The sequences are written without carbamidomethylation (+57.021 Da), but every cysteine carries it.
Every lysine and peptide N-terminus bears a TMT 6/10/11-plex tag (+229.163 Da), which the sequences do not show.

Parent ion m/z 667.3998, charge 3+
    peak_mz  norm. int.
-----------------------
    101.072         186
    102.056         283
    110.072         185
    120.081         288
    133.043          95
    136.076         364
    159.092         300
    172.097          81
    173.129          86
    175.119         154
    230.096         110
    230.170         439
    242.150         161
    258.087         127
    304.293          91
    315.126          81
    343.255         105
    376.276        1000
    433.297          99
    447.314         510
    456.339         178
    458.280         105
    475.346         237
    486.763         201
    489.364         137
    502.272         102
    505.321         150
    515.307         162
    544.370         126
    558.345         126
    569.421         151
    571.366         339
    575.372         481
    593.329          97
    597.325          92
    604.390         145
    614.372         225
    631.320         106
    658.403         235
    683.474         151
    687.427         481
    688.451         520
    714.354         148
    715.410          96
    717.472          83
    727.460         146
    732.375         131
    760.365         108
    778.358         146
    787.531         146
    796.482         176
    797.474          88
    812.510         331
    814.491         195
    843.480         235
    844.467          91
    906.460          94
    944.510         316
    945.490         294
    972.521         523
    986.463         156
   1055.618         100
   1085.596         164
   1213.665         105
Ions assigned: 376.28 (y1 +K) | 447.31 (y2 +A) | 575.37 (y3 +Q) | 688.45 (y4 +L) | 787.53 (y5 +V) | 458.28 (b2 +DI) | 571.37 (b3 +I) | 658.40 (b4 +S) | 715.41 (b5 +G) | 843.48 (b6 +Q) | 972.52 (b7 +E) | 1085.60 (b8 +L) | 1213.67 (b9 +Q) | 558.35 (y3-NH3) | 687.43 (a5) | 101.07 (imm. Q) | 102.06 (imm. E) | 230.17 (intact tag)
Top candidate: DIISGQELQVLQAK
ID confidence: 99%
Source protein: Valine--tRNA ligase, mitochondrial (Vars2, Q6MG21)
Organism: Rattus norvegicus
Stretches of unproven order: D1-I2
Further peaks fit a co-eluting peptide: LIINELSNVM(ox)EANAAR/3 at m/z 668.37, with 175.12 (y1) | 456.34 (b2) | 502.27 (y5) | 569.42 (b3) | 631.32 (y6) | 778.36 (y7) | 812.51 (b5)

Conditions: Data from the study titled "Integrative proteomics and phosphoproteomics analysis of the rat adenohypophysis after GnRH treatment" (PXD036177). The sample analysed here came from Rattus norvegicus. Peptides were produced with trypsin as the protease. Instrument and fragmentation method: Q Exactive HF, HCD.